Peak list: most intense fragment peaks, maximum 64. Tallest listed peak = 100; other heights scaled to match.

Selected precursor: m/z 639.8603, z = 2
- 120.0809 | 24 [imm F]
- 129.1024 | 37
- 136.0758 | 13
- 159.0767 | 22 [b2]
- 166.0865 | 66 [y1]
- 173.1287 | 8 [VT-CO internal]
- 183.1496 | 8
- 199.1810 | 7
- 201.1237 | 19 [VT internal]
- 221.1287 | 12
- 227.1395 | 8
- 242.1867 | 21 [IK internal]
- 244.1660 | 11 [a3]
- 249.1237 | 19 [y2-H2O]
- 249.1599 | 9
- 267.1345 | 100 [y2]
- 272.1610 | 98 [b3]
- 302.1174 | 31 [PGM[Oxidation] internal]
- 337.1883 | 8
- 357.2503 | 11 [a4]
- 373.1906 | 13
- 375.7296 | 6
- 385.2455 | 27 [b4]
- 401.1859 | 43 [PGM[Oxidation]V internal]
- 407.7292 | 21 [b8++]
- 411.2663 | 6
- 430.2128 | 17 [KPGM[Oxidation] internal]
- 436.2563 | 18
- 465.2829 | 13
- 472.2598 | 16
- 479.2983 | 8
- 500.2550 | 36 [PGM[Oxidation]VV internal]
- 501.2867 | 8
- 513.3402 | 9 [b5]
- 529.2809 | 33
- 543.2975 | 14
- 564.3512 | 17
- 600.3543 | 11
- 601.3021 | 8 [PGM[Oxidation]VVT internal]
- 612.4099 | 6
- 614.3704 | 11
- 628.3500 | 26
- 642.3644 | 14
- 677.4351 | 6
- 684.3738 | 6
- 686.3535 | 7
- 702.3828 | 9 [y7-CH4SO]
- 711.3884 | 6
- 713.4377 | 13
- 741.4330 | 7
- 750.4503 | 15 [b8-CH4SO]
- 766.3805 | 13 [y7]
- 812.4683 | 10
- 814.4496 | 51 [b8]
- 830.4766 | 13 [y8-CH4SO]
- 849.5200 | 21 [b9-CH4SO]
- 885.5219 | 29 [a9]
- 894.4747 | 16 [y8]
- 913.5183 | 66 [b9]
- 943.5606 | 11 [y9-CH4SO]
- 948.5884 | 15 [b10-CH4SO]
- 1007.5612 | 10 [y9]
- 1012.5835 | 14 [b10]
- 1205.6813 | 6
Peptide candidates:
#1 TGIIKPGM[Oxidation]VVTF - 98%
Modifications: oxidation on M8
Precursor mass error: +0.5 ppm
Backbone bonds with an ion: 8 of 11
Specificity: one end was not made by the enzyme
Residues whose order the peaks leave open: T1-G2, P6-M8

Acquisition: Taxon: Caenorhabditis elegans. Sample conditions: strain: syp-4::ha(ie29); gfp::cosa-1(meIs8); genotype: HA-tagged SYP-4, GFP-tagged COSA-1; material: meiotic nuclei from germline; time: young adult (48 hours after L1); medium: peptone-enriched nematode growth medium with E. coli OP50; treatment: bait: anti-HA antibody (SYP-4::HA); extract: anti-HA immunoprecipitation, in-gel digestion. enzyme=chymotrypsin.